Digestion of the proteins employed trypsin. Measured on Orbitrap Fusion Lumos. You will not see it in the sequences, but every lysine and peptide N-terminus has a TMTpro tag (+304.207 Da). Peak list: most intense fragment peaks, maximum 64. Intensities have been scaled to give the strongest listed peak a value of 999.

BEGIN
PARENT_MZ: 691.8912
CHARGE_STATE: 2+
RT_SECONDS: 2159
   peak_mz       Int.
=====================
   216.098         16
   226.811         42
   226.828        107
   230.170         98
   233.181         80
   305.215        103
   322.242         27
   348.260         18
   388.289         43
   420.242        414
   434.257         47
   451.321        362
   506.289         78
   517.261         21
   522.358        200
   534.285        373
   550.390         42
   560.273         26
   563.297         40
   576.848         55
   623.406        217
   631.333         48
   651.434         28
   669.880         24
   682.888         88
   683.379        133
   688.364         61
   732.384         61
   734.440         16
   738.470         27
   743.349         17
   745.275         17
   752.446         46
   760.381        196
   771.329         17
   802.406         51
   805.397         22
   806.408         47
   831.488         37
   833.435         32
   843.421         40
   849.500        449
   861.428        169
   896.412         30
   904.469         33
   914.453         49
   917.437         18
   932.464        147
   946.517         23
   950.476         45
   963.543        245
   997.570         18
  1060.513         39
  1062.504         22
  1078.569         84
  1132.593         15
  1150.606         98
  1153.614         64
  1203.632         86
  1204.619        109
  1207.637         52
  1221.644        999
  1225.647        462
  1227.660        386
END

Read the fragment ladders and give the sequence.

A neutral mass of 1381.768 Da follows from the precursor at m/z 691.8912 with charge 2+.

The y series goes from the C-terminus, and its starting value is water plus a proton (19.018):
y1 451.321: +432.303 = K(+304.21)
y2 522.358: +71.037 = A
y3 623.406: +101.048 = T
y4 752.446: +129.040 = E
y5 849.500: +97.054 = P
y6 963.543: +114.043 = N
From the final y ion to the full peptide (MH+): 419.23 = D with the terminal +304.21

b series, read from the N-terminus, beginning at a proton (1.007):
b1 420.242: +419.235 = D with the terminal +304.21
b2 534.285: +114.043 = N
b3 631.333: +97.048 = P
b4 760.381: +129.048 = E
b5 861.428: +101.047 = T
b6 932.464: +71.036 = A
What remains between the final b ion and the whole peptide (MH+, less water)? 432.30 = K(+304.21)

The peptide assignment is DNPETAK, for which the calculated mass is 1381.770 Da.

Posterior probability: 99%
Annotation: [(849.500, "y5"), (420.242, "b1"), (534.285, "b2"), (451.321, "y1"), (963.543, "y6"), (623.406, "y3"), (522.358, "y2"), (760.381, "b4"), (861.428, "b5"), (932.464, "b6"), (683.379, "precursor-NH3++"), (305.215, "whole tag"), (682.888, "precursor-H2O++"), (506.289, "a2"), (732.384, "a4"), (914.453, "b6-H2O"), (631.333, "b3"), (752.446, "y4"), (843.421, "b5-H2O"), (831.488, "y5-H2O"), (904.469, "a6"), (833.435, "a5"), (946.517, "y6-NH3"), (517.261, "b2-NH3"), (743.349, "b4-NH3"), (734.440, "y4-H2O")]